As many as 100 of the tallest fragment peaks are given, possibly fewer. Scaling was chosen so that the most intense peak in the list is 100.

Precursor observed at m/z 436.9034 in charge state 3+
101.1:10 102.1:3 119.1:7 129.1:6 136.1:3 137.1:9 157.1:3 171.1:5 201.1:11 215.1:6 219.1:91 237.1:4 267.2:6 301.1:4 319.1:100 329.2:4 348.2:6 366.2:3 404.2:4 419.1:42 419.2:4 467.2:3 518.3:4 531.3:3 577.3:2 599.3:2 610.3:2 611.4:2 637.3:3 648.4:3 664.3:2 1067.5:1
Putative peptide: GLAMVEAISYVR
P(correct): 0.55
Also possible: SIQRVDKYSGR, probability 0.20
Another sequence also explains some of the peaks.
Peak identities (first sequence): 319.1 is y5(2+), 219.1 is y3(2+), 419.1 is y7(2+) or y3-18, 171.1 is b2, 301.1 is b6(2+), 518.3 is b10(2+), 136.1 is imm(Y), 157.1 is y1-18, 637.3 is y5, 1067.5 is y9

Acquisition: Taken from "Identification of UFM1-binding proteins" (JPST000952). The origin of the sample is Homo sapiens. The study sought UFM1 substrates and binding proteins on the ER. HEK293T cells expressing FLAG-His-tagged UFM1ΔC2, which can be conjugated, or UFM1ΔC3, which cannot and serves as the control, were pulled down under denaturing conditions. Bound proteins were identified by LC-MS/MS. Experimental condition: strain: HEK293T; material: cells; treatment: FLAG-His-UFM1 delta C2 (conjugatable); extract: pull-down of UFM1-binding proteins under denaturing conditions, SDS-PAGE gel bands. Enzyme used for proteolysis: trypsin. MS instrument: TripleTOF 5600. Low-resolution MS/MS; allow 0.5 m/z on fragment masses.